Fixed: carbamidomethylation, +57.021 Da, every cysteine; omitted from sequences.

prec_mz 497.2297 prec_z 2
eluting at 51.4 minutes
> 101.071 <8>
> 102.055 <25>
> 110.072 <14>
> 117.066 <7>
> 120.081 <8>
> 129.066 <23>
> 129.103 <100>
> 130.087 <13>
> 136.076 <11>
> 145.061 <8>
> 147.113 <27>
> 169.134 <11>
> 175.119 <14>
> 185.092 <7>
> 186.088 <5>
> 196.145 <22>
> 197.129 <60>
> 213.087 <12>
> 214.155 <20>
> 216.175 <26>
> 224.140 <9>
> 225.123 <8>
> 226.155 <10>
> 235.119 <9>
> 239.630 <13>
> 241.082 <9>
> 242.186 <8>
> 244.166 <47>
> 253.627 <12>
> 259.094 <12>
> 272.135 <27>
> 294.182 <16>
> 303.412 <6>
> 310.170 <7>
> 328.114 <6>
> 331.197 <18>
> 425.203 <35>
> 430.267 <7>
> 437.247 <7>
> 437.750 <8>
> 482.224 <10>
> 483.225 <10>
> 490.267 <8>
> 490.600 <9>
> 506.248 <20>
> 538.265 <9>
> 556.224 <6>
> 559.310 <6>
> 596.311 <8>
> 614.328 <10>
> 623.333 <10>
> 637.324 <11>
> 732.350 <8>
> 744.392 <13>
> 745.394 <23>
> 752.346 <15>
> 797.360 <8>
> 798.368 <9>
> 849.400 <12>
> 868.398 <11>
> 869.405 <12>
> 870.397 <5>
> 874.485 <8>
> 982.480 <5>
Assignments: 147.113 [y_1]; 294.182 [y_2]; 637.324 [y_5]; 752.346 [y_6]; 849.400 [y_7]; 425.203 [y_7^2]; 145.061 [b_2]; 129.103 [y_1-H2O]; 130.087 [y_1-NH3]; 117.066 [a_2]; 102.055 [Imm-E]; 120.081 [Imm-F]
Possible sequences:
1. GSPDDVEFK - 99%
PTMs: none | Elemental formula: C43H64N10O17 | Share of listed intensity explained: 30% | Bond coverage: 5 of 8 | Precursor neutral mass: 992.445 Da | Order not fixed by the main ion series: G1-S2, D5-E7

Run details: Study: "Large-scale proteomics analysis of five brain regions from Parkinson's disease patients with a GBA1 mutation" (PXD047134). The sample was prepared from Homo sapiens. Tissue lysed in 5% SDS, S-Trap digestion with trypsin, nanoUPLC C18 (T3 HSS) 150 min gradient, Q Exactive HFX, data-dependent acquisition Top20. Experimental condition: material: brain tissue; clinical group: idiopathic Parkinson's disease. Digestion enzyme: trypsin. Which fragmentation method? HCD.